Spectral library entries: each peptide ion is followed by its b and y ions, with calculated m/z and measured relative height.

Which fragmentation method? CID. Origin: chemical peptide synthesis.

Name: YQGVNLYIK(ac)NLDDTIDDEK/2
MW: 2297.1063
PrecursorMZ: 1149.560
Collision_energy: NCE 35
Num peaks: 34
349.15 2 b3
391.18 6 y3
448.22 3 b4
506.21 11 y4
561.30 1 b9^2+
562.26 3 b5
619.29 5 y5
674.32 2 y11^2+
675.35 8 b6
720.34 17 y6
835.37 22 y7
838.41 10 b7
950.39 33 y8
951.49 19 b8
975.49 1 y16^2+
1004.00 6 y17^2+
1063.48 24 y9
1068.03 2 y18^2+
1076.51 2 b18^2+
1121.60 16 b9
1177.52 73 y10
1235.64 5 b10
1347.63 100 y11
1348.73 39 b11
1460.71 76 y12
1463.75 11 b12
1578.78 9 b13
1623.77 63 y13
1679.83 3 b14
1736.86 15 y14
1792.91 5 b15
1850.90 26 y15
1907.94 5 b16
1949.97 1 y16

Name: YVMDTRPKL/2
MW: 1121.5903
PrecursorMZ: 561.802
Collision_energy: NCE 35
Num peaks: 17
263.14 38 b2
307.70 6 y5^2+
357.25 12 y3
365.22 2 y6^2+
394.18 4 b3
430.74 64 y7^2+
432.21 10 b7^2+
480.27 40 y8^2+
496.26 34 b8^2+
509.21 22 b4
513.35 10 y4
614.40 48 y5
729.43 44 y6
766.36 16 b6
860.47 100 y7
863.41 10 b7
959.53 4 y8

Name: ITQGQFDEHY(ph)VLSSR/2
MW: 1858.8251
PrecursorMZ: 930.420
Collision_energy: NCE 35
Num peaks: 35
262.15 1 y2
343.20 2 b3
349.18 24 y3
400.22 4 b4
462.27 30 y4
471.22 2 y7^2+
528.28 13 b5
528.74 6 b9^2+
535.74 2 y8^2+
561.34 39 y5
593.25 5 y9^2+
650.26 3 b10^2+
666.78 7 y10^2+
675.35 9 b6
699.79 7 b11^2+
730.81 3 y11^2+
756.33 7 b12^2+
759.32 100 y12^2+
790.37 22 b7
804.37 35 y6
823.35 9 y13^2+
843.36 7 b14^2+
873.88 51 y14^2+
919.42 8 b8
941.42 44 y7
1056.47 29 b9
1070.47 9 y8
1185.49 49 y9
1299.50 30 b10
1332.56 51 y10
1398.57 27 b11
1511.66 31 b12
1517.64 19 y12
1598.69 4 b13
1685.72 5 b14

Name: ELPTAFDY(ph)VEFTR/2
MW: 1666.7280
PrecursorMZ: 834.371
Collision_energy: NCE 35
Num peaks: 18
276.17 2 y2
423.24 5 y3
512.27 1 b5
552.28 5 y4
651.35 3 y5
659.34 3 b6
713.31 100 y11^2+
769.85 3 y12^2+
774.37 1 b7
894.38 4 y6
1009.40 12 y7
1017.40 1 b8
1116.46 1 b9
1156.47 23 y8
1227.51 8 y9
1245.51 1 b10
1392.58 1 b11
1425.61 2 y11

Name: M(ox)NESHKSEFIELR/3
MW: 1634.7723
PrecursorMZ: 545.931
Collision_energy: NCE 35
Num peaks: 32
175.12 15 y1
262.09 19 b2
265.67 6 y4^2+
288.20 100 y2
308.11 6 b5^2+
339.20 12 y5^2+
372.16 23 b6^2+
391.13 19 b3
403.72 4 y6^2+
415.68 13 b7^2+
417.25 69 y3
447.24 8 y7^2+
478.16 10 b4
480.20 46 b8^2+
511.29 50 y8^2+
530.33 81 y4
553.73 10 b9^2+
579.82 17 y9^2+
610.27 19 b10^2+
615.22 13 b5
623.33 79 y10^2+
674.80 44 b11^2+
677.40 83 y5
687.85 79 y11^2+
731.34 12 b12^2+
743.31 13 b6
744.88 27 y12^2+
806.44 25 y6
830.35 6 b7
893.47 38 y7
959.39 8 b8
1021.57 4 y8

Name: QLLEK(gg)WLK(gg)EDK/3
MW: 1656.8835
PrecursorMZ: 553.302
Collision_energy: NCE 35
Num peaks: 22
196.09 2 y3^2+
242.15 2 b2
262.14 19 y2
317.16 8 y4^2+
355.23 5 b3
373.71 29 y5^2+
391.18 19 y3
456.75 2 b6^2+
466.75 42 y6^2+
484.28 3 b4
513.29 6 b7^2+
587.81 46 y7^2+
633.32 100 y4
634.36 29 b8^2+
652.34 21 y8^2+
698.88 6 b9^2+
708.88 69 y9^2+
726.41 1 b5
746.40 35 y5
756.40 9 b10^2+
765.42 4 y10^2+
932.48 9 y6

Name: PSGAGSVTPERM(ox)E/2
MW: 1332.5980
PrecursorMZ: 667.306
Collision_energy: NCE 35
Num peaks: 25
242.11 4 b3
295.10 4 y2
313.15 9 b4
370.17 9 b5
439.21 11 y7^2+
451.20 15 y3
457.20 7 b6
511.23 4 y9^2+
520.26 13 b11^2+
556.27 17 b7
575.26 6 y11^2+
580.24 4 y4
593.78 26 b12^2+
618.78 11 y12^2+
657.32 20 b8
677.29 85 y5
778.34 100 y6
877.41 33 y7
883.42 9 b10
964.44 20 y8
1021.46 35 y9
1039.52 6 b11
1092.50 7 y10
1149.52 17 y11
1236.55 6 y12

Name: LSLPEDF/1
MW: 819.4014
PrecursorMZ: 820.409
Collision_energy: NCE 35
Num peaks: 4
507.21 100 y4
540.30 2 b5
620.29 18 y5
655.33 12 b6